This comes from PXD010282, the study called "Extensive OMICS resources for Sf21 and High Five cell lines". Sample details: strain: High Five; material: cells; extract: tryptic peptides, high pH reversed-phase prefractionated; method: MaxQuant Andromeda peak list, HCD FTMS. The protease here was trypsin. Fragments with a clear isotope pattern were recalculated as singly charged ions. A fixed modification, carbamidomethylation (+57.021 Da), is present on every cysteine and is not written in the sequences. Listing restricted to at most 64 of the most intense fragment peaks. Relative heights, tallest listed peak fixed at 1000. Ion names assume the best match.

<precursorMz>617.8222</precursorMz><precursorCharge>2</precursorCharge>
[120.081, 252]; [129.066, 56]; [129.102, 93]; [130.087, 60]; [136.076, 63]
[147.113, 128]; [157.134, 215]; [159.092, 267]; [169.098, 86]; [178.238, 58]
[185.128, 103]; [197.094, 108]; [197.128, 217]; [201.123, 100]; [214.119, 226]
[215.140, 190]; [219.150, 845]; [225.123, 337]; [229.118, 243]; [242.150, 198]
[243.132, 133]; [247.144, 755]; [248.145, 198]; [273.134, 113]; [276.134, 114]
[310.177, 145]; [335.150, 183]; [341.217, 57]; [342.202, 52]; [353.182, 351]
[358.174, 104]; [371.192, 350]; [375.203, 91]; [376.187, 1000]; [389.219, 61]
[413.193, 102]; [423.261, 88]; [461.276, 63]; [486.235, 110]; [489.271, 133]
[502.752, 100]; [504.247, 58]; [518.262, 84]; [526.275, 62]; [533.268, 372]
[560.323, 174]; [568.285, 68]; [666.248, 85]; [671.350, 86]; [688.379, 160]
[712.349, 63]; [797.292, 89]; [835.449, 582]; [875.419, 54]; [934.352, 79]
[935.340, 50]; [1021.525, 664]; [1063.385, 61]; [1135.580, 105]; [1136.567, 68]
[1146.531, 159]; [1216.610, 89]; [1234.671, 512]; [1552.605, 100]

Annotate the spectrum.
y1+ (147.11); y2+ (310.18); y3+ (423.26); y4+ (560.32); y5+ (688.38); y6+ (835.45); y7+ (1021.53); y8+ (1135.58); y8++ (568.29); b2+ (214.12); y1-H2O+ (129.10); y1-NH3+ (130.09); y5-NH3+ (671.35); y7-NH3++ (502.75); b2-NH3+ (197.09); int FQH (413.19); int FQHL (526.28); imm. F (120.08); imm. Y (136.08); imm. W (159.09)

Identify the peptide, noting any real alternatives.
VNWFQHLYK, 99%

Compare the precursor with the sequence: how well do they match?
Referenced to the computed m/z of 617.8220, the error is +0.3 ppm.

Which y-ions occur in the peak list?
y1, y2, y3, y4, y5, y6, y7 and y8.

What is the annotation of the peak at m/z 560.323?
That's y4+ at m/z 560.323, in other words the last 4 residues (HLYK), charge 1+.

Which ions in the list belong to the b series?
b2.